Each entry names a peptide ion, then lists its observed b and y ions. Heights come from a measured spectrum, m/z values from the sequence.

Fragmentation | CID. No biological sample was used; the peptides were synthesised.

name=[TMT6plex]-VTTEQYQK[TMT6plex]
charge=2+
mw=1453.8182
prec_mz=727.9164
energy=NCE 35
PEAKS
(1126.59, 100) [y(7)],
(660.38, 48) [b(4)],
(795.46, 42) [y(4)],
(1025.55, 37) [y(6)],
(376.28, 35) [y(1)],
(329.24, 33) [b(1)],
(667.40, 33) [y(3)],
(788.44, 28) [b(5)],
(1079.56, 27) [b(7)],
(951.50, 26) [b(6)],
(504.33, 25) [y(2)],
(924.50, 24) [y(5)],
(531.33, 20) [b(3)],
(430.29, 18) [b(2)],
(513.28, 3) [y(6) 2+],
(563.80, 1) [y(7) 2+]
$$$$

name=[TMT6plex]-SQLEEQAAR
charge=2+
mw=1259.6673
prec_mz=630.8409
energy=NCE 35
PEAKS
(816.43, 100) [b(5)],
(445.26, 98) [b(2)],
(687.39, 97) [b(4)],
(574.29, 66) [y(5)],
(944.49, 50) [b(6)],
(1086.56, 42) [b(8)],
(558.34, 40) [b(3)],
(1015.53, 35) [b(7)],
(703.34, 21) [y(6)],
(317.20, 19) [b(1)],
(408.71, 13) [y(7) 2+],
(246.16, 3) [y(2)],
(287.65, 1) [y(5) 2+]
$$$$

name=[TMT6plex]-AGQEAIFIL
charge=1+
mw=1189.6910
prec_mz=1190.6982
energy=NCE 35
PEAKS
(946.52, 100) [b(7)],
(1059.60, 96) [b(8)],
(799.45, 73) [b(6)],
(686.37, 49) [b(5)],
(615.33, 27) [b(4)],
(486.29, 7) [b(3)]
$$$$

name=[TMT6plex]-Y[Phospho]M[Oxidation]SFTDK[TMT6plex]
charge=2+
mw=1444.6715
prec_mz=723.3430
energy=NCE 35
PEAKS
(376.28, 100) [y(1)],
(1070.41, 69) [b(6)],
(491.30, 13) [y(2)],
(473.20, 10) [b(1)],
(592.35, 9) [y(3)],
(739.42, 7) [y(4)],
(973.49, 6) [y(6)],
(826.45, 5) [y(5)],
(854.34, 5) [b(4)],
(620.24, 4) [b(2)],
(955.38, 3) [b(5)],
(707.27, 1) [b(3)]
$$$$

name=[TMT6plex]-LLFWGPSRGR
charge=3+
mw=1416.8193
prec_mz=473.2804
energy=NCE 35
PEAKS
(603.41, 100) [b(3)],
(456.34, 53) [b(2)],
(315.18, 24) [y(6) 2+],
(622.36, 21) [b(9) 2+],
(538.29, 19) [y(9) 2+],
(343.25, 17) [b(1)],
(846.51, 17) [b(5)],
(629.35, 16) [y(6)],
(286.67, 15) [y(5) 2+],
(572.33, 14) [y(5)],
(593.85, 14) [b(8) 2+],
(408.22, 13) [y(7) 2+],
(789.49, 13) [b(4)],
(481.75, 10) [y(8) 2+],
(232.14, 8) [y(2)],
(175.12, 6) [y(1)],
(815.43, 3) [y(7)],
(388.24, 2) [y(3)],
(238.14, 1) [y(4) 2+]
$$$$

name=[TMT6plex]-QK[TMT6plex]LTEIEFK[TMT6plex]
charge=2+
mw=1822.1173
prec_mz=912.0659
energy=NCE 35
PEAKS
(523.34, 100) [y(2)],
(1300.79, 92) [b(7)],
(1058.66, 76) [b(5)],
(765.47, 67) [y(4)],
(376.28, 46) [y(1)],
(1447.86, 45) [b(8)],
(828.57, 44) [b(3)],
(1108.65, 43) [y(7)],
(733.46, 42) [y(8) 2+],
(995.56, 42) [y(6)],
(1171.75, 42) [b(6)],
(652.39, 39) [y(3)],
(715.49, 37) [b(2)],
(894.51, 34) [y(5)],
(1465.90, 31) [y(8)],
(650.90, 19) [b(7) 2+],
(929.62, 17) [b(4)],
(529.83, 14) [b(5) 2+],
(724.43, 13) [b(8) 2+],
(358.23, 6) [b(1)],
(586.38, 6) [b(6) 2+],
(465.31, 2) [b(4) 2+]
$$$$

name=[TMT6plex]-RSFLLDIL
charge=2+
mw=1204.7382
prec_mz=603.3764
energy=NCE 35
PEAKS
(481.29, 100) [b(6) 2+],
(537.83, 18) [b(7) 2+],
(961.57, 5) [b(6)],
(423.77, 3) [b(5) 2+],
(586.38, 2) [y(5)],
(846.54, 2) [b(5)],
(245.19, 1) [y(2)]
$$$$

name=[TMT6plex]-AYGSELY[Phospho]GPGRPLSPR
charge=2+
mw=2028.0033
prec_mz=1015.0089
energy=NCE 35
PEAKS
(936.54, 100) [y(9)],
(569.34, 47) [y(5)],
(737.37, 45) [b(5)],
(850.45, 34) [b(6)],
(1460.68, 34) [b(11)],
(1292.65, 25) [y(11)],
(1093.48, 24) [b(7)],
(879.52, 21) [y(8)],
(864.91, 19) [y(15) 2+],
(1179.57, 16) [y(10)],
(927.95, 15) [b(15) 2+],
(464.27, 12) [b(2)],
(1150.50, 12) [b(8)],
(1565.75, 10) [y(14)],
(1670.81, 10) [b(13)],
(521.29, 9) [b(3)],
(608.32, 8) [b(4)],
(1728.81, 8) [y(15)],
(359.20, 6) [y(3)],
(301.21, 5) [b(1)],
(590.29, 5) [y(10) 2+],
(725.44, 5) [y(6)],
(1508.73, 5) [y(13)],
(1757.85, 5) [b(14)],
(1854.90, 5) [b(15)],
(730.84, 4) [b(11) 2+],
(1304.58, 4) [b(10)],
(1421.69, 4) [y(12)],
(472.29, 3) [y(4)],
(783.38, 3) [y(14) 2+],
(835.91, 3) [b(13) 2+],
(782.46, 2) [y(7)],
(646.83, 1) [y(11) 2+],
(754.87, 1) [y(13) 2+],
(779.37, 1) [b(12) 2+],
(1247.55, 1) [b(9)],
(1557.73, 1) [b(12)]
$$$$

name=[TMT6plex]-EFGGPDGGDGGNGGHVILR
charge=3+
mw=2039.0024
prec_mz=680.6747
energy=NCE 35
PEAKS
(832.40, 100) [b(6)],
(620.32, 91) [b(4)],
(770.83, 71) [b(15) 2+],
(604.81, 65) [y(13) 2+],
(490.28, 64) [y(10) 2+],
(751.46, 61) [y(7)],
(1061.47, 59) [b(9)],
(401.29, 52) [y(3)],
(500.36, 52) [y(4)],
(820.37, 51) [b(16) 2+],
(876.91, 51) [b(17) 2+],
(933.45, 41) [b(18) 2+],
(563.30, 37) [b(3)],
(637.41, 32) [y(5)],
(288.20, 24) [y(2)],
(694.44, 24) [y(6)],
(865.50, 24) [y(8)],
(979.54, 23) [y(10)],
(506.28, 20) [b(2)],
(889.43, 19) [b(7)],
(922.52, 18) [y(9)],
(946.45, 18) [b(8)],
(376.23, 16) [y(7) 2+],
(359.21, 15) [b(1)],
(433.25, 13) [y(8) 2+],
(319.21, 12) [y(5) 2+],
(461.76, 12) [y(9) 2+],
(576.30, 11) [y(12) 2+],
(547.79, 10) [y(11) 2+],
(1175.52, 8) [b(11)],
(739.36, 7) [y(16) 2+],
(841.41, 7) [y(18) 2+],
(1118.50, 7) [b(10)],
(347.72, 6) [y(6) 2+],
(710.85, 6) [y(15) 2+],
(1094.57, 6) [y(11)],
(1289.56, 6) [b(12)],
(767.87, 5) [y(17) 2+],
(1403.60, 5) [b(14)],
(662.32, 4) [y(14) 2+],
(1208.61, 4) [y(13)],
(1151.59, 3) [y(12)],
(717.38, 2) [b(5)],
(1323.64, 2) [y(14)],
(1346.58, 2) [b(13)]
$$$$